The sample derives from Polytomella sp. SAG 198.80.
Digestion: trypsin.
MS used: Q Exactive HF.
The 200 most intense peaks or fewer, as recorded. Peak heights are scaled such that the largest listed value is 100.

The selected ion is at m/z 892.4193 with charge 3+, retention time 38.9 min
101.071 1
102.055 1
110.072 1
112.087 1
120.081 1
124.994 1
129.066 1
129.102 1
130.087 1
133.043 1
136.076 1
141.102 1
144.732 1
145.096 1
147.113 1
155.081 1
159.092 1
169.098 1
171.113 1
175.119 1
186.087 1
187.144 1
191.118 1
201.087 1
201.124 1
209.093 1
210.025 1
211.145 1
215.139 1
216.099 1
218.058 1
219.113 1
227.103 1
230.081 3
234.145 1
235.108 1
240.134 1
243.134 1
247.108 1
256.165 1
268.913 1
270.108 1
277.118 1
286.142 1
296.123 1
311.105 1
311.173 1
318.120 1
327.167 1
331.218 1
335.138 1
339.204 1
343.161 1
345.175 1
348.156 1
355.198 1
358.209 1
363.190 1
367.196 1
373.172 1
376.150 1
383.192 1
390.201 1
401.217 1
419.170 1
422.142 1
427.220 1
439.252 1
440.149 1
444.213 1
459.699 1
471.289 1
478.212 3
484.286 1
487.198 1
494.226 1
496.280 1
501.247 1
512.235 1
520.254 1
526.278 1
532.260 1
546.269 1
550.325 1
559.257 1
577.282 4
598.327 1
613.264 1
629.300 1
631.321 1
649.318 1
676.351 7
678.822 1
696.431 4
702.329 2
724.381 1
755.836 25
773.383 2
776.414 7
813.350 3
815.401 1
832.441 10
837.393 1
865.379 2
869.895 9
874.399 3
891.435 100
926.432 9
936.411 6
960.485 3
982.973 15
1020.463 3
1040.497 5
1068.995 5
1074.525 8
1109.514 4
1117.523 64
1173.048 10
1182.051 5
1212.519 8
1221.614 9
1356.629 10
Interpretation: AGKDQSDYAFELEFNQGVVVDESK
Posterior probability: 90%
PTMs: none
Chemical formula: C117H175N29O43
Theoretical neutral mass: 2674.2399 Da
Precursor error: -1.4 ppm
Bond coverage: 14 of 23
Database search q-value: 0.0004
Order taken from the database: A1-G2, K3-Y8, F10-E11, L12-E13, G17-V18
Fragment annotation:
  101.071 a_2
  102.055 E immonium
  120.081 b_3-18^2
  129.066 b_2
  129.102 y_1-18
  130.087 y_1-17
  136.076 Y immonium
  147.113 y_1
  234.145 y_2
  240.134 b_3-17
  256.165 GVV internal
  345.175 y_3-18
  348.156 AFE internal
  363.190 y_3
  390.201 FEL internal
  459.699 b_9-18^2
  478.212 y_4
  577.282 y_5
  676.351 y_6
  815.401 y_8-17
  832.441 y_8
  865.379 b_8
  936.411 b_9
  960.485 y_9
  1074.525 y_10
  1212.519 b_11
  1221.614 y_11